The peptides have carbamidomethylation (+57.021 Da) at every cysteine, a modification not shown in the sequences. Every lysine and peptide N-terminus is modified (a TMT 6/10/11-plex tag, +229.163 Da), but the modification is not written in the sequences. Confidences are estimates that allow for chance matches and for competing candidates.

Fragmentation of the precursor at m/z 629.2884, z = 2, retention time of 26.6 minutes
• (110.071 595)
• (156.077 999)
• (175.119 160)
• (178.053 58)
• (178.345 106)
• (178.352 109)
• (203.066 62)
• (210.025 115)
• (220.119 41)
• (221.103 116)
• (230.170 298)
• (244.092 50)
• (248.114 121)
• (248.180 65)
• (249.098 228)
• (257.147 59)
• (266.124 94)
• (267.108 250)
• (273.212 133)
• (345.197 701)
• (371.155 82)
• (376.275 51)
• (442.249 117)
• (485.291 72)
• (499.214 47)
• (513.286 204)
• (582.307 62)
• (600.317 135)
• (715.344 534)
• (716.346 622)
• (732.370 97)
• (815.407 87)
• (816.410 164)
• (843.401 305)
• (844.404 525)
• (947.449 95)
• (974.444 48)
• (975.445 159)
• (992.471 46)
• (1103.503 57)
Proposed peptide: DPASDQMQH, 99%
Chemical formula: C48[13C]4H81N14[15N]O19S
Error: -2.9 ppm
Share of listed intensity explained: 60%
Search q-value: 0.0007
Taxon: Homo sapiens
Cleavage: one end was not made by the enzyme
Annotation: 110.071 = imm(H), 156.077 = y1, 203.066 = internal-SD, 230.170 = intact tag, 244.092 = internal-DQ, 266.124 = y2-H2O, 267.108 = y2-NH3, 345.197 = b1, 371.155 = internal-PASD, 442.249 = b2, 485.291 = a3, 499.214 = internal-PASDQ, 513.286 = b3, 582.307 = b4-H2O, 600.317 = b4, 715.344 = b5, 815.407 = a6, 843.401 = b6, 974.444 = b7

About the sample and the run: Species in the dataset: Homo sapiens and Mus musculus. Conditions of this sample: material: patient-derived xenograft tumor; clinical group: ER-positive breast cancer; fraction: 04. enzyme=trypsin. Which instrument and fragmentation? LTQ Orbitrap and HCD.